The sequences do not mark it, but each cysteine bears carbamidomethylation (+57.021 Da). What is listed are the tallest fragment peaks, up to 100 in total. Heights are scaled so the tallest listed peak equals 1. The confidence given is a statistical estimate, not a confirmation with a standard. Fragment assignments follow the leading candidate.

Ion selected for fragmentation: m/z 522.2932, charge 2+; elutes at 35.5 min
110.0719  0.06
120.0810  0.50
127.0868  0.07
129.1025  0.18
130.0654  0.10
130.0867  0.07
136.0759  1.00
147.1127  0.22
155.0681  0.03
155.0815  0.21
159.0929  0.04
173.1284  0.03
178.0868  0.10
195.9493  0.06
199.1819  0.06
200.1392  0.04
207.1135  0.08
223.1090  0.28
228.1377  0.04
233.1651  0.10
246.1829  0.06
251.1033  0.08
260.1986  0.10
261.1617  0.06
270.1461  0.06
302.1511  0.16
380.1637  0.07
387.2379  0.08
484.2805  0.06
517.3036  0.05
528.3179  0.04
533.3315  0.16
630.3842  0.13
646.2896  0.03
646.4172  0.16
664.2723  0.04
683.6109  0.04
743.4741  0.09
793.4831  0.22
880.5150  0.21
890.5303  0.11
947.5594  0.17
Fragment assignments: 147.1127 -> y1 | 246.1829 -> y2 | 533.3315 -> y5 | 646.4172 -> y6 | 793.4831 -> y7 | 880.5150 -> y8 | 251.1033 -> b2 | 129.1025 -> y1-H2O | 130.0867 -> y1-NH3 | 380.1637 -> b3-H2O | 223.1090 -> a2 | 233.1651 -> int FL-CO | 261.1617 -> int FL | 120.0810 -> Imm-F | 136.0759 -> Imm-Y
Interpretation: YSFLSSLVK 99%
Monoisotopic mass: 1042.5699 Da
Backbone bonds with an ion: 6 of 8
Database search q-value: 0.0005
Measured neutral mass: 1042.572 Da

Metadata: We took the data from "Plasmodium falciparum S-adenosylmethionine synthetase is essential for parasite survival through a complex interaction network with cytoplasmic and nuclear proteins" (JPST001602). Recorded for this sample: organism: Plasmodium falciparum; strain: NF54; extract: streptavidin pull-down of biotinylated proteins; method: nanoLC-MS/MS Orbitrap Exploris 480 DDA positive mode. Peptides were produced with trypsin as the protease. The fragments were produced by HCD.